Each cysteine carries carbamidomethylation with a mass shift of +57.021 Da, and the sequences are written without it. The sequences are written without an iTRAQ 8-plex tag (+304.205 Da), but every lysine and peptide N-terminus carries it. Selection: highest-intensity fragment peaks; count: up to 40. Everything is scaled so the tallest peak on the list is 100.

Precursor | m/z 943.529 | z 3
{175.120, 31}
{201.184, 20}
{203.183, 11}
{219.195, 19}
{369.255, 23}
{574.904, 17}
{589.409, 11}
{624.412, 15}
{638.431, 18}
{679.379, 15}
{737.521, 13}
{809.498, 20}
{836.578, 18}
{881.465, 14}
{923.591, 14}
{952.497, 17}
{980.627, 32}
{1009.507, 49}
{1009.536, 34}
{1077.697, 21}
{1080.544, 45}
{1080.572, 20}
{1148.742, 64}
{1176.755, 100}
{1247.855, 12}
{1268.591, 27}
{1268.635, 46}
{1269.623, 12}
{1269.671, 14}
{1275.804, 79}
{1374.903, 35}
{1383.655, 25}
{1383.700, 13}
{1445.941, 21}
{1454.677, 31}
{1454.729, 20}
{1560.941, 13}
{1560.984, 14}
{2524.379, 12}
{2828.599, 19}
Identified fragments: 175.120 = y1 +R, 679.379 = y5, 881.465 = y7 +AM, 952.497 = y8 +A, 1009.507 = y9 +G, 1080.544 = y10 +A, 1268.591 = y12 +GM, 1383.655 = y13 +D, 1454.677 = y14 +A, 737.521 = b1 +K, 369.255 = b1²⁺, 836.578 = b2 +V, 980.627 = b4 +SG, 1077.697 = b5 +P, 1176.755 = b6 +V, 1275.804 = b7 +V, 1374.903 = b8 +V, 1445.941 = b9 +A, 1560.941 = b10 +D, 809.498 = b11²⁺ +G, 1269.671 = b20-NH3²⁺
Sequence: KVSGPVVVADGMAGAAMYELVR
Match confidence: 99%
Elemental formula: C111[13C]14H210N32[15N]2O35S2
Matched intensity: 62%
Backbone bonds with an ion: 16 of 21
Source protein: V-type proton ATPase catalytic subunit A (Ahy_A04g021649, A0A445DLJ6)
Order not fixed by the main ion series: S3-G4, A16-M17, Y18-V21

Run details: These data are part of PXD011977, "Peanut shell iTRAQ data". Organism(s): Arachis hypogaea. Protease: trypsin. The instrument in this experiment was TripleTOF 5600.